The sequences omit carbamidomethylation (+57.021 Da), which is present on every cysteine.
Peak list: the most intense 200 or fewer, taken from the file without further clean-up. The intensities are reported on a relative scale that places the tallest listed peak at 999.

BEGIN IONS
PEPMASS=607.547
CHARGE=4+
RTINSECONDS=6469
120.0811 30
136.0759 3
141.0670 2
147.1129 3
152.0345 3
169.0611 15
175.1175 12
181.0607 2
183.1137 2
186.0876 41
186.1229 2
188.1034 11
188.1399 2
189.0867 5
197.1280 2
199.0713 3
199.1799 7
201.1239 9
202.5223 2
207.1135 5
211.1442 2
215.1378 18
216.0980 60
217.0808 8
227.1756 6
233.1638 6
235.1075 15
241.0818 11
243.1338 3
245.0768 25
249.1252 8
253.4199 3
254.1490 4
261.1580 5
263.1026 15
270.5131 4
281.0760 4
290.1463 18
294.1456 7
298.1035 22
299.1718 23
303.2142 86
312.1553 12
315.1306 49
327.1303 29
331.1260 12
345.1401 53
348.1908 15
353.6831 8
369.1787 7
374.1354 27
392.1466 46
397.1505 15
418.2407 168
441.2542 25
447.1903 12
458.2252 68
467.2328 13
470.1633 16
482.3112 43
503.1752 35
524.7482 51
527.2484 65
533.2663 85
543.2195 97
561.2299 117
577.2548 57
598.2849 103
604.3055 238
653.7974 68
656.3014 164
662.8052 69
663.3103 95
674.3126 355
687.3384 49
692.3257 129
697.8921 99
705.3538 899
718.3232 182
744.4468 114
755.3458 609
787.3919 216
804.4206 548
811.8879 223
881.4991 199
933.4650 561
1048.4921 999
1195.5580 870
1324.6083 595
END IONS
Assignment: NTEISFILGQEFDEVTADDRK (99%)
Chemical formula: C105H163N27O39
Calculated mass: 2426.1601 Da
Observed mass: 2426.159 Da
Interpreted peaks:
* 120.0811 = imm(F)
* 147.1129 = y1
* 183.1137 = int IS-H2O
* 186.0876 = int GQ
* 188.1034 = a2
* 199.0713 = b2-NH3
* 199.1799 = int IL-CO
* 201.1239 = int IS
* 207.1135 = int SF-CO
* 215.1378 = int EI-CO
* 216.0980 = b2
* 217.0808 = int DE-CO
* 227.1756 = int IL
* 233.1638 = int FI-CO
* 235.1075 = int SF
* 243.1338 = int EI
* 245.0768 = int DE
* 261.1580 = int FI
* 263.1026 = int FD
* 294.1456 = y5-NH3 2+
* 299.1718 = int LGQ
* 303.2142 = y2
* 315.1306 = int GQE
* 327.1303 = b3-H2O
* 345.1401 = b3
* 348.1908 = int ISF
* 374.1354 = int EFD-H2O
* 392.1466 = int EFD
* 418.2407 = y3
* 458.2252 = b4
* 467.2328 = y8 2+
* 524.7482 = y9 2+
* 527.2484 = b5-H2O
* 533.2663 = y4
* 598.2849 = y10 2+
* 604.3055 = y5
* 653.7974 = y11-H2O 2+
* 662.8052 = y11 2+
* 663.3103 = y11 2+ 13C
* 674.3126 = b6-H2O
* 687.3384 = y6-H2O
* 692.3257 = b6
* 705.3538 = y6
* 718.3232 = y12-NH3 2+
* 755.3458 = y13 2+
* 787.3919 = b7-H2O
* 804.4206 = y7
* 811.8879 = y14 2+
* 933.4650 = y8
* 1048.4921 = y9
* 1195.5580 = y10
* 1324.6083 = y11

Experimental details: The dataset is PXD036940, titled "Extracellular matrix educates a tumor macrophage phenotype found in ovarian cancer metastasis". Sample species: Homo sapiens. Recorded for this sample: clinical group: ovarian cancer metastasis; extract: ECM enrichment, urea solubilization, trypsin digest. Proteins were digested with trypsin. Acquisition instrument: Q Exactive.